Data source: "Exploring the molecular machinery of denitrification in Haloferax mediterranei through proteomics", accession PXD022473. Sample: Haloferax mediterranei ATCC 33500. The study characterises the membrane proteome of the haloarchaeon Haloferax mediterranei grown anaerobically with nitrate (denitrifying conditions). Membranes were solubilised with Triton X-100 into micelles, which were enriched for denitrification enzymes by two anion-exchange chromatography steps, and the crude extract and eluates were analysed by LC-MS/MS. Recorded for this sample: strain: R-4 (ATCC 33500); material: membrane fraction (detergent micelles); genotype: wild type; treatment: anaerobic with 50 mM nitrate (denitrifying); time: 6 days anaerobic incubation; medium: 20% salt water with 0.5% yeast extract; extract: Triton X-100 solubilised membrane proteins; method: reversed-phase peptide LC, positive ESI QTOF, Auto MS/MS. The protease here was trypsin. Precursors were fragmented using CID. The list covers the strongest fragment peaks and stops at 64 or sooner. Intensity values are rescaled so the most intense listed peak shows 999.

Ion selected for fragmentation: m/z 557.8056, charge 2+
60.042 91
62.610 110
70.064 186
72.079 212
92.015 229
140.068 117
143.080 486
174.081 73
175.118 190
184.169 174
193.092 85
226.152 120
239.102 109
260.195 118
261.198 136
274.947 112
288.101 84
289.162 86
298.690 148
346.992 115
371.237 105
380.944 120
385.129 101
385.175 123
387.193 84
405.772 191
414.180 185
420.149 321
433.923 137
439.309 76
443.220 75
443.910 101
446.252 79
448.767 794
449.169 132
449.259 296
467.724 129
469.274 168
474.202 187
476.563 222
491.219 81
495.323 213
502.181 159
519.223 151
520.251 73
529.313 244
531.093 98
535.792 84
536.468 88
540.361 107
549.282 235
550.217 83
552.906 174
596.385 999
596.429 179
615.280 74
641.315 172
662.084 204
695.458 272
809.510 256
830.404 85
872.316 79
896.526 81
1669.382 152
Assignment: SMSNVPKPVR [99%]
Formula: C47H83N15O14S | Calculated monoisotopic mass: 1113.5965 Da | Precursor error: +0.2 ppm | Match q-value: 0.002 | Protein: ABC transporter substrate-binding protein (dppA, I3R0P6) | Position in protein: 353-362 | Measured neutral mass: 1113.597 Da | Cleavage: one end was not made by the enzyme
Peak assignments:
60.042 91 none
62.610 110 none
70.064 186 imm(P)
72.079 212 imm(V)
92.015 229 none
140.068 117 none
143.080 486 none
174.081 73 none
175.118 190 y(1)
184.169 174 none
193.092 85 none
226.152 120 none
239.102 109 none
260.195 118 none
261.198 136 none
274.947 112 none
288.101 84 b(3)-H2O
289.162 86 none
298.690 148 none
346.992 115 none
371.237 105 y(3)
380.944 120 none
385.129 101 none
385.175 123 none
387.193 84 none
405.772 191 none
414.180 185 none
420.149 321 b(4)
433.923 137 none
439.309 76 none
443.220 75 none
443.910 101 none
446.252 79 none
448.767 794 y(8)(2+)
449.169 132 none
449.259 296 none
467.724 129 none
469.274 168 none
474.202 187 none
476.563 222 none
491.219 81 none
495.323 213 none
502.181 159 none
519.223 151 b(5)
520.251 73 none
529.313 244 none
531.093 98 none
535.792 84 none
536.468 88 none
540.361 107 none
549.282 235 parent-NH3(2+)
550.217 83 none
552.906 174 none
596.385 999 y(5)
596.429 179 none
615.280 74 none
641.315 172 none
662.084 204 none
695.458 272 y(6)
809.510 256 none
830.404 85 none
872.316 79 none
896.526 81 y(8)
1669.382 152 none